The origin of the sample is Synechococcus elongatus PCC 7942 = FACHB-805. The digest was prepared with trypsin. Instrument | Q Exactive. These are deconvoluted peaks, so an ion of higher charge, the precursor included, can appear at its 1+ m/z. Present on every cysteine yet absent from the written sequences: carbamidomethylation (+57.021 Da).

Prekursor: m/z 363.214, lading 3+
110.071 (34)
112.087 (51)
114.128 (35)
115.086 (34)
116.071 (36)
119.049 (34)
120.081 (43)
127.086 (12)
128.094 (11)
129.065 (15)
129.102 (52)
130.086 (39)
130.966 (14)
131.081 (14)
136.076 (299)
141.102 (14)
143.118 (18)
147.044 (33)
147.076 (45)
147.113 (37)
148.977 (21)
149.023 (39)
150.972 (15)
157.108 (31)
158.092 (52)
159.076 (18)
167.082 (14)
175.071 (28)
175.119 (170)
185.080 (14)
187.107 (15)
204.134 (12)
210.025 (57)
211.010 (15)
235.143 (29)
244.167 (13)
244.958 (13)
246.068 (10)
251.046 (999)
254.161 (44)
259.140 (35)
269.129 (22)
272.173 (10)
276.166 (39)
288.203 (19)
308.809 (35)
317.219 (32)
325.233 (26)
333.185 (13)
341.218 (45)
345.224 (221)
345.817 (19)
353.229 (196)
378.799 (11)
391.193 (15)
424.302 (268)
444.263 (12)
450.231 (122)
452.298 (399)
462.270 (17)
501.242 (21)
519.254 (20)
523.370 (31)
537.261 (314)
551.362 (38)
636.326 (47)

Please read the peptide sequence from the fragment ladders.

With a charge of 3+, the precursor at m/z 363.214 amounts to 1086.620 Da as a neutral molecule.

y series, reading in from the C-terminus, initial value water plus a proton (19.018):
y1 175.119: +156.101 = R
y2 276.166: +101.047 = T
y4 450.231: +174.065 = a mass that would fit S + S
y5 537.261: +87.030 = S
y6 636.326: +99.065 = V
From the last y ion up to MH+: 451.30 = an unresolved gap

With a proton (1.007) as the starting point, the b ladder from the N-terminus reads:
b2 254.161: +253.154 = a gap that fits P + R (order open)
b3 353.229: +99.068 = V
b4 452.298: +99.069 = V
b5 551.362: +99.064 = V

So far the sequence reads [253.154]VVVS[174.065]TR, with masses in place of the unread parts.

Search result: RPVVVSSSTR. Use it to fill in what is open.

253.154 = RP (calculated 253.154)
174.065 = SS (calculated 174.064)
The whole peptide comes to 1086.615 Da, against 1086.620 measured.

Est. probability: 99%
Assigned peaks: 175.12 y1; 276.17 y2; 450.23 y4; 537.26 y5; 636.33 y6; 254.16 b2; 353.23 b3; 452.30 b4; 551.36 b5; 157.11 y1-H2O; 158.09 y1-NH3; 259.14 y2-NH3; 519.25 y5-H2O; 325.23 a3; 424.30 a4; 523.37 a5; 112.09 imm(R-NH3)